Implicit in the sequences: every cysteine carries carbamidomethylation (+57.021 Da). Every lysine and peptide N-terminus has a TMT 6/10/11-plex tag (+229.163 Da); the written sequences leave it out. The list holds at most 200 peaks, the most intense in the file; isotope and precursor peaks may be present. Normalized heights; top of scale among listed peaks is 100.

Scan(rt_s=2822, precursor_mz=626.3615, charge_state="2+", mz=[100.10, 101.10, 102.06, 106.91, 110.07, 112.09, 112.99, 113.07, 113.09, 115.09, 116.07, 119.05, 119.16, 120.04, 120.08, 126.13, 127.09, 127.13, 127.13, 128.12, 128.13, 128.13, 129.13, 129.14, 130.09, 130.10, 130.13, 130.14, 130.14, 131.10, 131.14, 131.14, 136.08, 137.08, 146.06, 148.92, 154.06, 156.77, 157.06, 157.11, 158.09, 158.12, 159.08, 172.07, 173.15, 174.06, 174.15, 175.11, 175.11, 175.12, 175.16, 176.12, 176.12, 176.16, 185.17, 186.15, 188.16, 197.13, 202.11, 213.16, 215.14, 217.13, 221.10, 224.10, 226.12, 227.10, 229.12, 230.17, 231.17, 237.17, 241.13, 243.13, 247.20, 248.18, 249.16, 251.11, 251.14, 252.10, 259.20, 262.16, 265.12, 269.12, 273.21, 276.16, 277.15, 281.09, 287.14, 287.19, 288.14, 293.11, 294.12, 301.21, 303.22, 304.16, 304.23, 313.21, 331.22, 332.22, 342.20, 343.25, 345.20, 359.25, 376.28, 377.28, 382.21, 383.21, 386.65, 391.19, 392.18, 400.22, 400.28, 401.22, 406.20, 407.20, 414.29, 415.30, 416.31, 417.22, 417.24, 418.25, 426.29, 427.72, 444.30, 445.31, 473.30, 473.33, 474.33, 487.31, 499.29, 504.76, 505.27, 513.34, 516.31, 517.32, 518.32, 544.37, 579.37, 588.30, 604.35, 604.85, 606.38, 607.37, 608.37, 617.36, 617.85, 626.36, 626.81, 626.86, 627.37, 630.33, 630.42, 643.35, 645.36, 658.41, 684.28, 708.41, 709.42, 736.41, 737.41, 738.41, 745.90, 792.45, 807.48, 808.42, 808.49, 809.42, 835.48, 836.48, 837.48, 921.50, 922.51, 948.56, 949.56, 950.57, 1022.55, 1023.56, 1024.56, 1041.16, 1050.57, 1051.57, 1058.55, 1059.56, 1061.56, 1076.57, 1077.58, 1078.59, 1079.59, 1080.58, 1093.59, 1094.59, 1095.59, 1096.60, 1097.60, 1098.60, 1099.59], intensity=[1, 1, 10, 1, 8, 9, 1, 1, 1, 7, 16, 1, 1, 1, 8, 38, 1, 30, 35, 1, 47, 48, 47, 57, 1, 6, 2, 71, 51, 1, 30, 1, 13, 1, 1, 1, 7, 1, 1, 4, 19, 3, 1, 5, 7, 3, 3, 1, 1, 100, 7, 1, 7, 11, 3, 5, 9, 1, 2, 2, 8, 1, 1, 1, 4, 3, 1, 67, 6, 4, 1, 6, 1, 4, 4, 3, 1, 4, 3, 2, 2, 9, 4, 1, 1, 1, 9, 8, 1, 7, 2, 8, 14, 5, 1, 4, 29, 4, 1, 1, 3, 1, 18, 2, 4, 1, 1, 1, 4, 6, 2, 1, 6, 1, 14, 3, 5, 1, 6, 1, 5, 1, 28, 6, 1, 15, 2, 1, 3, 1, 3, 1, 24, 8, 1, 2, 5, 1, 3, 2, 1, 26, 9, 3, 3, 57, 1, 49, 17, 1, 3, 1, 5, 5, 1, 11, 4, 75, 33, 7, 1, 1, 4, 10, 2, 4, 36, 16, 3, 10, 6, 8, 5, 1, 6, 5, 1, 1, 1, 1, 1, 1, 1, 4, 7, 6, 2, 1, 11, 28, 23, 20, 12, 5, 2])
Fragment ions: 175.12 y1+, 304.16 y2+, 417.24 y3+, 516.31 y4+, 645.36 y5+, 808.42 y6+, 921.50 y7+, 331.22 b1+, 444.30 b2+, 607.37 b3+, 736.41 b4+, 835.48 b5+, 948.56 b6+, 157.11 y1-H2O+, 158.09 y1-NH3+, 287.14 y2-NH3+, 400.22 y3-NH3+, 499.29 y4-NH3+, 426.29 b2-H2O+, 303.22 a1+, 416.31 a2+, 579.37 a3+, 708.41 a4+, 807.48 a5+, 617.36 precursor-H2O++, 626.36 precursor++, 185.17 internal VL-CO, 213.16 internal VL, 215.14 internal LE-CO, 229.12 internal EV, 243.13 internal LE, 249.16 internal LY-CO, 265.12 internal YE-CO, 277.15 internal LY, 293.11 internal YE, 342.20 internal EVL, 392.18 internal YEV, 406.20 internal LYE, 505.27 internal LYEV, 102.06 imm E, 112.09 imm R-NH3, 136.08 imm Y, 230.17 tag ion, 126.13 tag reporter, 127.13 tag reporter, 127.13 tag reporter, 128.12 tag reporter, 128.13 tag reporter, 128.13 tag reporter, 129.13 tag reporter, 129.14 tag reporter, 130.13 tag reporter, 130.14 tag reporter, 130.14 tag reporter, 131.14 tag reporter, 131.14 tag reporter, 113.09 imm R-NH3 isotope, 137.08 imm Y isotope, 176.12 y1+ isotope, 231.17 tag ion isotope, 288.14 y2-NH3+ isotope, 294.12 internal YE isotope, 304.23 a1+ isotope, 332.22 b1+ isotope, 401.22 y3-NH3+ isotope, 407.20 internal LYE isotope, 418.25 y3+ isotope, 445.31 b2+ isotope, 517.32 y4+ isotope, 518.32 y4+ 2nd isotope, 608.37 b3+ isotope, 617.85 precursor-H2O++ isotope, 626.86 precursor++ isotope, 627.37 precursor++ 2nd isotope, 709.42 a4+ isotope, 737.41 b4+ isotope, 738.41 b4+ 2nd isotope, 808.49 a5+ isotope, 809.42 y6+ isotope, 836.48 b5+ isotope, 837.48 b5+ 2nd isotope, 949.56 b6+ isotope, 950.57 b6+ 2nd isotope
Matches:
1) TLYEVLER | 0.99
Modified residues: only the fixed ones | Elemental formula: C54[13C]4H95N12[15N]O17 | Precursor error: +0.9 ppm | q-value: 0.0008 | Organism: Mus musculus | Measured neutral mass: 1250.708 Da | Stretches of unproven order: none

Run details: Species: Mus musculus. Experimental condition: strain: C57BL/6 background; material: tibialis anterior muscle; health: mixed: healthy and Duchenne muscular dystrophy models; time: 80 weeks of age; multiplexed genotypes: wild type, mdx, mdx52 (3 mice each); fraction: IEF fraction 54. Proteolytic enzyme: trypsin. Peptides were fragmented with HCD and the spectra were recorded on Q Exactive.